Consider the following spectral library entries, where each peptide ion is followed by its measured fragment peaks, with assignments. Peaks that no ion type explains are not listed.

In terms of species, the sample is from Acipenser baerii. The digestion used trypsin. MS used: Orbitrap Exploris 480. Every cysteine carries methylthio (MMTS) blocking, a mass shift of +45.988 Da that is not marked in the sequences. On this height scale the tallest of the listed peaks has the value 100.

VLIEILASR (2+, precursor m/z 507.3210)
102.054 ... 4 imm(E)
112.087 ... 1 imm(R-NH3)
175.119 ... 10 y_1
185.165 ... 56 a_2
213.161 ... 39 b_2
215.138 ... 7 IE-CO internal
227.176 ... 5 LI internal
243.134 ... 18 IE internal
245.124 ... 3 y_2-NH3
262.151 ... 5 y_2
316.162 ... 2 y_3-NH3
326.244 ... 3 b_3
333.188 ... 12 y_3
356.217 ... 7 LIE internal
446.271 ... 26 y_4
455.284 ... 4 b_4
559.356 ... 45 y_5
670.388 ... 6 y_6-H2O
688.400 ... 83 y_6
801.483 ... 100 y_7
914.569 ... 15 y_8
Confidence: firm

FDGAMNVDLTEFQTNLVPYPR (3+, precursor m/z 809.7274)
104.053 ... 3 imm(M)
120.080 ... 33 imm(F)
136.075 ... 3 imm(Y)
175.119 ... 5 y_1
216.097 ... 5 TN internal
235.108 ... 4 a_2
246.090 ... 3 MN internal
255.145 ... 9 y_2-NH3
263.103 ... 5 b_2
272.172 ... 13 y_2
276.134 ... 5 FQ internal
320.124 ... 9 b_3
363.168 ... 2 a_4
391.161 ... 6 b_4
435.237 ... 4 y_3
532.288 ... 100 y_4
619.220 ... 7 b_6-NH3
631.356 ... 35 y_5
636.249 ... 3 b_6
718.286 ... 6 b_7-NH3
735.314 ... 9 b_7
744.446 ... 16 y_6
850.341 ... 7 b_8
858.484 ... 20 y_7
942.506 ... 3 y_8-NH3
959.532 ... 33 y_8
963.429 ... 5 b_9
1046.462 ... 2 b_10-H2O
1070.561 ... 7 y_9-NH3
1087.596 ... 11 y_9
1175.513 ... 6 b_11-H2O
1193.526 ... 8 b_11
1217.639 ... 3 y_10-NH3
1234.657 ... 6 y_10
1340.594 ... 3 b_12
1363.690 ... 3 y_11
Confidence: firm

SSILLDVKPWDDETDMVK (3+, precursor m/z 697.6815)
102.055 ... 3 imm(E)
104.053 ... 3 imm(M)
246.181 ... 3 y_2
256.145 ... 1 PW-CO internal
260.161 ... 1 a_3
270.145 ... 30 b_3-H2O
284.139 ... 2 PW internal
288.155 ... 12 b_3
328.186 ... 3 LDV internal
342.202 ... 15 LLD internal
377.222 ... 3 y_3
383.229 ... 2 b_4-H2O
399.164 ... 2 PWD internal
441.270 ... 3 LLDV internal
492.251 ... 2 y_4
593.298 ... 4 y_5
722.338 ... 4 y_6
837.367 ... 6 y_7
952.394 ... 8 y_8
1138.471 ... 7 y_9
1217.510 ... 6 y_10-H2O
1235.525 ... 100 y_10
1345.604 ... 2 y_11-H2O
1363.618 ... 6 y_11
1462.684 ... 6 y_12
1577.716 ... 8 y_13
1690.801 ... 15 y_14
1803.884 ... 11 y_15
Confidence: firm

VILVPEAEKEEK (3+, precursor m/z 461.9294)
129.104 ... 10 y_1-H2O
185.164 ... 54 a_2
203.103 ... 2 y_3++
213.160 ... 14 b_2
258.146 ... 3 y_2-H2O
276.155 ... 3 y_2
298.141 ... 2 PEA internal
387.186 ... 2 y_3-H2O
427.184 ... 3 PEAE internal
555.277 ... 3 PEAEK internal
662.338 ... 3 y_5
684.319 ... 5 PEAEKE internal
733.374 ... 15 y_6
844.407 ... 3 y_7-H2O
862.413 ... 13 y_7
941.459 ... 6 y_8-H2O
959.468 ... 100 y_8
1058.539 ... 4 y_9
Confidence: firm